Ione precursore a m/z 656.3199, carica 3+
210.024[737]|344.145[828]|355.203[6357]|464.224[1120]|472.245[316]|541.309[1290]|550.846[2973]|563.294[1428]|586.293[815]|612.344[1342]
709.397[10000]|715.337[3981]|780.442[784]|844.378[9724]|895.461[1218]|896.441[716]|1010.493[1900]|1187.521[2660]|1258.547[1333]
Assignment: RLSDNEELDDAPASAHVK 0.99
PTMs: none
Molecular formula: C81H131N25O32
Explained intensity: 91%
Bonds covered: 10 of 17
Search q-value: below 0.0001
Observed mass: 1965.938 Da
Peak annotations:
709.397 → y7
844.378 → b7
355.203 → y7++
715.337 → b6
1187.521 → b10
1010.493 → y10
563.294 → internal PASAHV
612.344 → y6
1258.547 → b11
541.309 → y5
895.461 → y9
464.224 → internal PASAH
344.145 → internal LDD
586.293 → b5
780.442 → y8
472.245 → b4

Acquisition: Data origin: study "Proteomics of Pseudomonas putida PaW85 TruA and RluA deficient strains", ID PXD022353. The sample under study is from Pseudomonas putida KT2440. Sample details: strain: PaW85 (KT2440 isogenic); material: whole cells; genotype: wild type; medium: M9 glucose + casamino acids; time: mid-log phase. Digestion of the proteins employed trypsin. The instrument in this experiment was LTQ Orbitrap XL.